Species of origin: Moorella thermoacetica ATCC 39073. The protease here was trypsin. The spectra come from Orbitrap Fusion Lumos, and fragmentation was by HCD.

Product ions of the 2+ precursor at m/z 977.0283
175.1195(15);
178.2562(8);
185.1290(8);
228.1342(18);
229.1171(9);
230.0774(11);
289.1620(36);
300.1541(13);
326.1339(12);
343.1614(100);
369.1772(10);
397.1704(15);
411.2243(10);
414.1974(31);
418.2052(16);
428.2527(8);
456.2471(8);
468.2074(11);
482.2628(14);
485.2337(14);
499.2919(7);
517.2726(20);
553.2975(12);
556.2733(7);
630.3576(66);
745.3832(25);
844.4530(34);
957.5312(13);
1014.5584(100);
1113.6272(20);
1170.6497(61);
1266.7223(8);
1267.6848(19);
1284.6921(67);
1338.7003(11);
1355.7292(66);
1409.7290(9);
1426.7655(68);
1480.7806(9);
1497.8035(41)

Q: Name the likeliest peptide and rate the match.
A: LNDLAAANGVGIVDIVENR 99%

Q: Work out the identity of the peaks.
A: 175.1195 is y1, 185.1290 is int. LA, 228.1342 is b2, 229.1171 is int. DL, 230.0774 is int. ND, 289.1620 is y2, 300.1541 is int. DLA, 326.1339 is b3-NH3, 343.1614 is b3, 414.1974 is int. NDLA, 418.2052 is y3, 428.2527 is a4, 456.2471 is b4, 517.2726 is y4, 630.3576 is y5, 745.3832 is y6, 844.4530 is y7, 957.5312 is y8, 1014.5584 is y9, 1113.6272 is y10, 1170.6497 is y11, 1284.6921 is y12, 1338.7003 is y13-NH3, 1355.7292 is y13, 1409.7290 is y14-NH3, 1426.7655 is y14, 1480.7806 is y15-NH3, 1497.8035 is y15

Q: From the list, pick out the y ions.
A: y1, y2, y3, y4, y5, y6, y7, y8, y9, y10, y11, y12, y13, y14 and y15.

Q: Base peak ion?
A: What appears at m/z 1014.5584 is y9, namely the last 9 residues (GIVDIVENR), charge 1+.